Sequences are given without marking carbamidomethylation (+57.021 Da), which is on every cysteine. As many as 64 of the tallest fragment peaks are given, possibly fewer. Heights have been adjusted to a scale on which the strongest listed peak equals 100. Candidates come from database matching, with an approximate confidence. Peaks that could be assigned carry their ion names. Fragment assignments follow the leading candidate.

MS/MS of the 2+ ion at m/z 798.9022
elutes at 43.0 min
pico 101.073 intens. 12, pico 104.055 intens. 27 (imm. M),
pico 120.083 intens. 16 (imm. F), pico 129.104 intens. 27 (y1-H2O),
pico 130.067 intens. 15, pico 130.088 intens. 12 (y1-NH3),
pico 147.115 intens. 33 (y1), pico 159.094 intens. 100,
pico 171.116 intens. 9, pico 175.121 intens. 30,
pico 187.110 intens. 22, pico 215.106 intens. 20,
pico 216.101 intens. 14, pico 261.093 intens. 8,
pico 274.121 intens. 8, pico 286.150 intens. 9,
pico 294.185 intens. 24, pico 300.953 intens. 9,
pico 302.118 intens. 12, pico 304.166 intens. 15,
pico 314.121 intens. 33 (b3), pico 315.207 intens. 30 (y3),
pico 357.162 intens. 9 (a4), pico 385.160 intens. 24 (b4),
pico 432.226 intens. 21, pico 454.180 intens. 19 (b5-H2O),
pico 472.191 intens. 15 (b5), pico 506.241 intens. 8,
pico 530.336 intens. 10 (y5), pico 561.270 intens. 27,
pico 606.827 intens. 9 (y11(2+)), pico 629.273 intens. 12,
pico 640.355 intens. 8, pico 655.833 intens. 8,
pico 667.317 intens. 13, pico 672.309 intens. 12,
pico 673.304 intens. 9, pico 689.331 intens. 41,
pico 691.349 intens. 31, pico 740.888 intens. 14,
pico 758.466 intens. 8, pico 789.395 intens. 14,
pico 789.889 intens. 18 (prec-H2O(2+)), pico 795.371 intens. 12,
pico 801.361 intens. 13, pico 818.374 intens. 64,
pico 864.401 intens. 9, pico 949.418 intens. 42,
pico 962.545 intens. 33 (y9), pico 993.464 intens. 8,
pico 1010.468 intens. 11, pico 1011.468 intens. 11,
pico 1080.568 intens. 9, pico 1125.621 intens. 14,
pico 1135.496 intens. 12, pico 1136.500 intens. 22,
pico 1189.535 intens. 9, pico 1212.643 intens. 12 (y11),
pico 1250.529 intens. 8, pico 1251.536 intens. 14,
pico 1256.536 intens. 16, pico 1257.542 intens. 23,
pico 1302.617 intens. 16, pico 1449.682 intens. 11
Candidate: (pyro)-EMAASYGFDISKPAK - about even
Observed mass: 1595.790 Da

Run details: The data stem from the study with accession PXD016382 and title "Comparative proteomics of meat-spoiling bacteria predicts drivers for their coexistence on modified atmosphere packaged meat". The sample: material: bacterial cells; medium: meat simulation medium; time: exponential growth phase. The protease used was trypsin. Fragmentation by HCD; spectra measured on Q Exactive HF-X.